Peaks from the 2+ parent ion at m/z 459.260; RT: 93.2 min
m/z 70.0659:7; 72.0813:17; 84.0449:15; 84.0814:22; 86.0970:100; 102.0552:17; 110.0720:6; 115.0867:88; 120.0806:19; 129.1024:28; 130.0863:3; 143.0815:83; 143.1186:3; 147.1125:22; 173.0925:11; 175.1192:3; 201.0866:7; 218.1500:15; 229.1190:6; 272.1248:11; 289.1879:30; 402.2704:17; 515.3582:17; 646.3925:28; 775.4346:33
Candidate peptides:
  AAEMLLAAK [0.35]
  AAEMIIAAK [0.30]
  AAEMILAAK [0.30]
Observed mass: 916.505 Da
Ion assignments (first sequence):
- imm(E-H2O), 84.0449
- imm(K-NH3), 84.0814
- imm(L/I), 86.0970
- imm(E), 102.0552
- a2, 115.0867
- y1-H2O, 129.1024
- y1-NH3, 130.0863
- b2, 143.0815
- y1, 147.1125
- AE-CO internal, 173.0925
- AE internal, 201.0866
- y2, 218.1500
- b3, 272.1248
- y3, 289.1879
- y4, 402.2704
- y5, 515.3582
- y6, 646.3925
- y7, 775.4346

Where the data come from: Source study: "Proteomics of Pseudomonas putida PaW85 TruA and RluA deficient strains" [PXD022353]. The sample is from Pseudomonas putida KT2440. Digestion protease: trypsin. Acquisition was done on LTQ Orbitrap XL.